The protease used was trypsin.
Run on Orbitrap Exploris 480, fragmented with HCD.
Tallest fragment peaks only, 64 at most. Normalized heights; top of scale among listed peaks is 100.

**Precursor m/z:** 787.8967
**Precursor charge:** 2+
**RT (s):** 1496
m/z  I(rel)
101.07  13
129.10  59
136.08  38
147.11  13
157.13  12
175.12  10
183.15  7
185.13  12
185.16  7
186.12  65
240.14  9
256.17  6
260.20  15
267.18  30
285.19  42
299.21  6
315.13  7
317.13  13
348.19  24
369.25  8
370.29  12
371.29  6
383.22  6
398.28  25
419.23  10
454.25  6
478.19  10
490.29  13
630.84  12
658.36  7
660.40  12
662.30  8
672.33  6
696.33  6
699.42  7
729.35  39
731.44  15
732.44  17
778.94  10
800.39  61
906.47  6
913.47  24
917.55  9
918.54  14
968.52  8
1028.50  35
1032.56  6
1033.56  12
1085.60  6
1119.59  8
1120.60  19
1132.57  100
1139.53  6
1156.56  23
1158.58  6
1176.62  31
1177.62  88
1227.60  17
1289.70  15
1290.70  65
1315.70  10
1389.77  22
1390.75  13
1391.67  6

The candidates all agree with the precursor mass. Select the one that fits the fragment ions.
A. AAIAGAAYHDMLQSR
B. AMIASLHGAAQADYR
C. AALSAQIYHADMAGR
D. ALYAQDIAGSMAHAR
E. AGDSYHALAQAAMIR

ALYAQDIAGSMAHAR, listed as D. Totals of matched b and y ions: 2 for A, 1 for B, 3 for C, 13 for D and 3 for E.

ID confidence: 0.99
Fragment matches: 101.07 [imm Q], 136.08 [imm Y], 157.13 [a2], 175.12 [y1], 185.13 [b2], 315.13 [internal-AQD], 348.19 [b3], 383.22 [y3], 419.23 [b4], 454.25 [y4], 478.19 [internal-YAQD], 672.33 [y6], 729.35 [y7], 800.39 [y8], 913.47 [y9], 1028.50 [y10], 1139.53 [y11-NH3], 1156.56 [y11], 1227.60 [y12]
Probably co-isolated: GKVLGSDSVAGLTEIK/2 at m/z 787.45, with 147.11 [y1], 186.12 [b2], 260.20 [y2], 285.19 [b3], 398.28 [b4], 490.29 [y4], 660.40 [y6], 1032.56 [y10], 1119.59 [y11], 1176.62 [y12], 1289.70 [y13]